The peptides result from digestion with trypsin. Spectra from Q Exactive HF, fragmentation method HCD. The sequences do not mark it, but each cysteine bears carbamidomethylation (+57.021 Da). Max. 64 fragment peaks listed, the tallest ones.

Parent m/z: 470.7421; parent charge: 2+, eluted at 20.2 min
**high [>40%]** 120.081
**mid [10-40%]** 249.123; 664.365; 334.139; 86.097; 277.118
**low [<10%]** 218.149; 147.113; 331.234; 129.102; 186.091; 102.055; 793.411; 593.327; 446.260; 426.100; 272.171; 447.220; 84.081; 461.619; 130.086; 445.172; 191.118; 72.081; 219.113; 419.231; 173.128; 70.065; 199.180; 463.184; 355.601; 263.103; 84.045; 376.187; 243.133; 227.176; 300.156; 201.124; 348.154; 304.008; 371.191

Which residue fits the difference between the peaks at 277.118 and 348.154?
Peak-to-peak difference 71.036; matches alanine (A), residue mass 71.037.

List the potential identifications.
FEAFDLAK (99%)

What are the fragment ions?
84.05 [imm(E-H2O)] | 84.08 [imm(K-NH3)] | 86.10 [imm(L/I)] | 102.06 [imm(E)] | 120.08 [imm(F)] | 129.10 [y1-H2O] | 130.09 [y1-NH3] | 147.11 [y1] | 191.12 [internal-AF-CO] | 201.12 [y2-NH3] | 218.15 [y2] | 219.11 [internal-AF] | 249.12 [a2] | 263.10 [internal-FD] | 277.12 [b2] | 300.16 [internal-DLA] | 331.23 [y3] | 334.14 [internal-AFD] | 348.15 [b3] | 376.19 [internal-FDL] | 446.26 [y4] | 447.22 [internal-AFDL] | 463.18 [internal-EAFD] | 593.33 [y5] | 664.37 [y6] | 793.41 [y7]

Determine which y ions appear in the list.
y1, y2, y3, y4, y5, y6 and y7.